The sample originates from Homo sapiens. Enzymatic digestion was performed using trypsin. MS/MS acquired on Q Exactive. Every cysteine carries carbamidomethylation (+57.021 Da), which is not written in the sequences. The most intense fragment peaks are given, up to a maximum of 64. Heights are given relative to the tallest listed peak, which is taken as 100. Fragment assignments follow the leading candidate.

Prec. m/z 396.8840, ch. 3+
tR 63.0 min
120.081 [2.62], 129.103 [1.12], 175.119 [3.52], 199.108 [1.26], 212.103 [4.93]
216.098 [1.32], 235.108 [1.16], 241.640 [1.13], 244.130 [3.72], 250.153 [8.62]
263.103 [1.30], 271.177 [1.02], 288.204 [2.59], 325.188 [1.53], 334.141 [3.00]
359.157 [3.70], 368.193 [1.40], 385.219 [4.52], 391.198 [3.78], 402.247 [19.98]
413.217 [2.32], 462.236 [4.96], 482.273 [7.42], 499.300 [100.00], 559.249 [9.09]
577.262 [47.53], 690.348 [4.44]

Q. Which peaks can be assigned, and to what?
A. [(175.12, "y(1)"), (288.20, "y(2)"), (402.25, "y(3)"), (499.30, "y(4)"), (250.15, "y(4)^2"), (244.13, "b(2)"), (391.20, "b(3)"), (462.24, "b(4)"), (577.26, "b(5)"), (690.35, "b(6)"), (271.18, "y(2)-NH3"), (385.22, "y(3)-NH3"), (482.27, "y(4)-NH3"), (241.64, "y(4)-NH3^2"), (559.25, "b(5)-H2O"), (212.10, "internal PN"), (235.11, "internal DF-CO"), (263.10, "internal DF"), (325.19, "internal IPN"), (334.14, "internal DFA"), (120.08, "F immonium")]

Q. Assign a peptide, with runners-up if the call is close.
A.
#1 KDFADIPNLR - 99%

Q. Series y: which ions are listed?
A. y1, y2, y3 and y4.

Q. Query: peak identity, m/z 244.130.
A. The peak at m/z 244.130 is the ion b(2), which here means the first 2 residues (KD), charge 1+.